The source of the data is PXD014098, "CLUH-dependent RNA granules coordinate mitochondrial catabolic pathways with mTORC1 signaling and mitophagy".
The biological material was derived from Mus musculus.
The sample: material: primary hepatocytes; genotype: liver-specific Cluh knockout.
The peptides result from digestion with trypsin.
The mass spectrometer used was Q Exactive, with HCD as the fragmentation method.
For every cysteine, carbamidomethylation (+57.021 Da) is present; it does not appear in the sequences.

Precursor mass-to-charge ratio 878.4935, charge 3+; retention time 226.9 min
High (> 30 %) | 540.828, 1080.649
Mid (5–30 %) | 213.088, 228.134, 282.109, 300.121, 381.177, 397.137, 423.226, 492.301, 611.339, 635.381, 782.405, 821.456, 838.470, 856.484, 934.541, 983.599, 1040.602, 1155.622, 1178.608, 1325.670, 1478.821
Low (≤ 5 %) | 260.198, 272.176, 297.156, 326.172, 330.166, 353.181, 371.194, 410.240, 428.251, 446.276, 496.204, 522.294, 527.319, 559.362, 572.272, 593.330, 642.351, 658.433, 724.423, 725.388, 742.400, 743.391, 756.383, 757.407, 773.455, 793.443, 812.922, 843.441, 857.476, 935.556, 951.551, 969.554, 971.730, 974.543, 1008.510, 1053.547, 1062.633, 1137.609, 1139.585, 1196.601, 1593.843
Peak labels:
ion	m/z
y2	260.198
y3	446.276
y4	559.362
y5	658.433
y6	773.455
y8	983.599
y8(2+)	492.301
y9	1080.649
y9(2+)	540.828
y13	1478.821
y14	1593.843
b2	228.134
b4	428.251
b5	527.319
b6	642.351
b7	743.391
b8	856.484
b9	969.554
b10	1040.602
b11	1155.622
y9-H2O	1062.633
b3-H2O	297.156
b4-H2O	410.240
b7-H2O	725.388
b8-H2O	838.470
b9-H2O	951.551
b11-H2O	1137.609
internal-DP	213.088
internal-PDS-H2O	282.109
internal-PDS	300.121
internal-PID	326.172
internal-DTI	330.166
internal-PPID	423.226
internal-PPIDV	522.294
internal-PPIDVL	635.381
First choice: VQSLVDTILADPDSVPPIDVLWIK (90%)
Modified residues: none; Chemical formula: C122H197N27O37; Mass error: +8.5 ppm; Explained intensity: 74%; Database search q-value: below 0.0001; Protein match: Sulfiredoxin-1 (Srxn1, Q9D975); Organism: Mus musculus; Measured neutral mass: 2632.459 Da; Residues whose order the peaks leave open: V1-Q2, S3-L4, P12-V15, P17-I18, I23-K24